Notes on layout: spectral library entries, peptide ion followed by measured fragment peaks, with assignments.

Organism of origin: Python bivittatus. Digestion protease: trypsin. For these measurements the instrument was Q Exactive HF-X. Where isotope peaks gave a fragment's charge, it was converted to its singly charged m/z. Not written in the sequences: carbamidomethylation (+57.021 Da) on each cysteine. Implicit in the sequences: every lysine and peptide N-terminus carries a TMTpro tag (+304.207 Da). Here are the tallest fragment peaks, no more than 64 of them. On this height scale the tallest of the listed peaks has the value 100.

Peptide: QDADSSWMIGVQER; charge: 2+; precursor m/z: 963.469
158.092:3(y1-NH3) 159.092:3(W immonium) 175.119:12(y1) 230.170:8 233.180:3 305.214:7(cleaved tag) 405.278:2(a1) 415.194:2(y3-NH3)
424.288:3 432.220:2(y3) 433.273:6(b1) 436.215:2 452.283:6 548.300:11(b2) 553.331:1 581.326:6
588.310:6(y5) 619.336:3(b3) 701.394:4(y6) 728.393:3 734.364:9(b4) 821.395:2(b5) 829.443:2 832.436:1(y7)
833.438:2(y7 iso1) 890.418:3(b6-H2O) 908.429:3(b6) 941.980:2 954.980:4 996.496:3 1018.517:3(y8) 1066.511:1(a7)
1076.495:3(b7-H2O) 1094.507:4(b7) 1097.548:3 1105.548:3(y9) 1193.581:28 1198.593:4 1225.548:5(b8) 1271.631:2
1288.638:1 1308.607:3 1338.627:3(b9) 1345.660:7 1379.644:18 1395.653:2(b10) 1475.706:6 1494.670:7
1622.760:2 1694.798:2 1697.788:6 1724.825:2 1727.829:2 1735.817:2 1748.807:5 1751.817:2(b13)
1752.801:14 1765.833:38 1770.825:78 1797.822:3 1800.815:2 1909.917:3 1926.955:100 2668.291:1
Match confidence: almost certain, 99%

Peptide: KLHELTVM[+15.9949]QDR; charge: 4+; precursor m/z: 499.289
110.072:85(H immonium) 112.087:3(R-NH3 immonium) 116.071:3 120.081:8 158.092:4(y1-NH3) 173.128:8 175.119:32(y1) 197.129:4(internal LT-H2O)
215.139:6(internal LT) 230.170:5 233.180:4 267.109:3(internal HE) 273.119:3(y2-NH3) 290.146:3(y2) 305.214:13(cleaved tag) 323.225:18
347.236:4 388.288:6 401.179:7(y3-NH3) 412.760:7 418.205:11(y3) 425.302:6 451.320:12 474.218:3
484.214:5 501.242:34(y4-CH4SO) 505.294:12 565.240:16(y4) 577.380:3 600.310:29(y5-CH4SO) 642.353:12 664.308:12(y5)
664.401:3 690.464:4 701.358:47(y6-CH4SO) 709.521:3(a1) 737.516:41(b1) 765.356:13(y6) 796.429:3 799.527:5
814.442:21(y7-CH4SO) 822.605:18(a2) 827.523:4 850.600:100(b2) 878.439:5(y7) 925.468:3 943.484:10(y8-CH4SO) 943.587:3
943.669:4 956.566:7 959.664:64(a3) 971.579:5 987.659:92(b3) 1088.706:20(a4) 1098.636:7 1116.701:82(b4)
1130.673:8 1183.780:4 1201.790:5(a5) 1229.785:11(b5) 1312.822:27(b6-H2O) 1330.832:5(b6) 1383.894:4 1769.001:5
Match confidence: almost certain, 99%

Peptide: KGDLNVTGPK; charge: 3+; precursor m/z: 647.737
110.072:5 120.081:3 179.170:3 230.170:19 232.177:4 233.180:9 305.214:12(cleaved tag) 323.225:4
388.288:6 392.249:5 451.320:16(y1) 545.304:3 548.373:39(y2) 550.321:3 582.397:3 605.394:36(y3)
641.732:3(precursor-H2O 3+) 706.442:43(y4) 737.516:8(b1) 749.429:5 753.444:3 754.446:7 805.510:10(y5) 909.564:54(b3)
919.553:6(y6) 976.555:5 979.563:4 981.570:6 1022.649:11(b4) 1032.636:11(y7) 1047.627:4 1051.640:4
1075.623:5 1079.640:10 1108.696:8(a5) 1136.691:72(b5) 1138.673:3 1175.664:4 1180.686:6 1204.684:6(y9)
1207.765:22(a6) 1232.687:4 1235.760:29(b6) 1292.778:5 1318.796:7(b7-H2O) 1336.807:15(b7) 1393.827:13(b8) 1555.904:5
1601.894:5 1608.913:4 1613.927:3 1618.922:7 1620.918:22 1624.943:4 1626.943:12 1628.949:6
1630.957:29 1636.986:5 1709.019:4 1712.032:9 1763.036:8 1768.052:16 1780.056:64 1785.073:100
Match confidence: almost certain, 99%